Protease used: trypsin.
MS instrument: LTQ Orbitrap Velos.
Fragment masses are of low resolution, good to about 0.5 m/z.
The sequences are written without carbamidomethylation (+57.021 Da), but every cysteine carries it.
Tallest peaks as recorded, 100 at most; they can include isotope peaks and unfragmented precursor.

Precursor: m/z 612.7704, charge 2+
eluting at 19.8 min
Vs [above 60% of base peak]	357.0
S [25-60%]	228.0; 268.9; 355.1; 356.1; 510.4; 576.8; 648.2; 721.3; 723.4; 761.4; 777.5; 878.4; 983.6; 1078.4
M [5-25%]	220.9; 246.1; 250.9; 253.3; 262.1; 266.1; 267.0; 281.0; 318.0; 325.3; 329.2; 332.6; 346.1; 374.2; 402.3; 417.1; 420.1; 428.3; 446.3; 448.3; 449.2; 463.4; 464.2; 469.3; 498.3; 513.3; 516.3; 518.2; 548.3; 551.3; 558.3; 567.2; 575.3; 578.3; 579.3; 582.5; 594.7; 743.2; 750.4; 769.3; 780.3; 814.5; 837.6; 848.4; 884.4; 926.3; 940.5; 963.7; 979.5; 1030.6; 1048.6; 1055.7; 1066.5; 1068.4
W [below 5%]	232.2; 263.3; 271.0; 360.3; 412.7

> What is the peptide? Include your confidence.
- SASTTEDGVDDK (99%)

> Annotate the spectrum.
y7 (777.5), y6 (648.2), b3-H2O (228.0), b11 (1078.4), y8 (878.4), y5-NH3 (516.3), b5 (448.3), y2 (262.1), y9 (979.5), a5 (420.1), y10 (1066.5), b9 (848.4), b4-H2O (329.2), b3 (246.1), y3-NH3 (360.3)

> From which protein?
RNA_recognition_motif._(A.k.a._RRM_RBD_or_RNP_dom ain)/RNA_recognition_motif_(A.k.a._RRM_RBD_or_RNP_domain)_p utative/Pfam:PF00076/Pfam:PF14259/Pfam:PF13893 (LDHU3_24.1980, A0A6J8FCW6), residues 365 to 376 (other genes whose proteins hold it: 4).